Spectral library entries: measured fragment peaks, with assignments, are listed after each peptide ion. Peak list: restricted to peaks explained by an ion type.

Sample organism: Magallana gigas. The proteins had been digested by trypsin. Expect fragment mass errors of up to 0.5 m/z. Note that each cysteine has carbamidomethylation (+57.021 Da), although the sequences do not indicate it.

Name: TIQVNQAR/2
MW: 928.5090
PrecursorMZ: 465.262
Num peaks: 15
175.15 5 y1
187.16 28 a2
215.17 21 b2
246.23 8 y2
343.31 14 b3
358.35 69 y6++
442.46 20 b4
456.48 95 p-H2O++
488.33 19 y4
587.31 33 y5
588.36 5 y5 isotope
684.38 5 b6
698.39 4 y6-NH3
715.42 100 y6
716.42 13 y6 isotope
Confidence in the match: very high

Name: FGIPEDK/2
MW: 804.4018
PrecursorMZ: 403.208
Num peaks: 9
205.14 3 b2
262.26 2 y2
318.30 11 b3
391.43 6 y3
394.01 100 p-H2O++
488.28 39 y4
489.29 4 y4 isotope
601.38 4 y5
658.37 3 y6
Confidence in the match: very high

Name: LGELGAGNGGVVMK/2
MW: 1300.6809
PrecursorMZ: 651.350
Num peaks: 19
300.18 16 b3
377.24 15 y3
413.28 12 b4
541.19 16 b6
580.26 12 b7-H2O
590.26 17 y6
594.99 12 y13++
598.50 11 b7
642.08 100 p-H2O++
704.29 14 y7
761.43 49 y8
762.41 17 y8 isotope
832.43 25 y9
889.41 64 y10
890.43 30 y10 isotope
908.39 10 b11-NH3
1002.50 13 y11
1024.43 13 b12
1155.58 11 b13
Confidence in the match: very high

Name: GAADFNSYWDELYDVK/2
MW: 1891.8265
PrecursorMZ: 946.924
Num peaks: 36
361.26 14 y3
462.22 15 b5
524.24 36 y4
559.22 13 b6-NH3
576.16 10 b6
637.46 22 y5
766.44 28 y6
767.48 11 y6 isotope
790.03 16 y12++
808.33 15 b8-H2O
809.38 27 b8-NH3
826.42 13 b8
881.35 72 y7
882.20 29 y7 isotope
882.90 16 y14++
937.87 27 p-H2O++
1012.46 15 b9
1067.47 100 y8
1068.48 52 y8 isotope
1127.32 29 b10
1128.21 23 b10 isotope
1230.58 52 y9
1231.61 33 y9 isotope
1239.50 11 b11-NH3
1256.49 12 b11
1317.58 56 y10
1318.58 46 y10 isotope
1352.54 11 b12-NH3
1369.57 15 b12
1370.60 12 b12 isotope
1431.59 48 y11
1432.58 33 y11 isotope
1532.63 16 b13
1533.59 15 b13 isotope
1578.76 16 y12
1746.71 20 b15
Confidence in the match: very high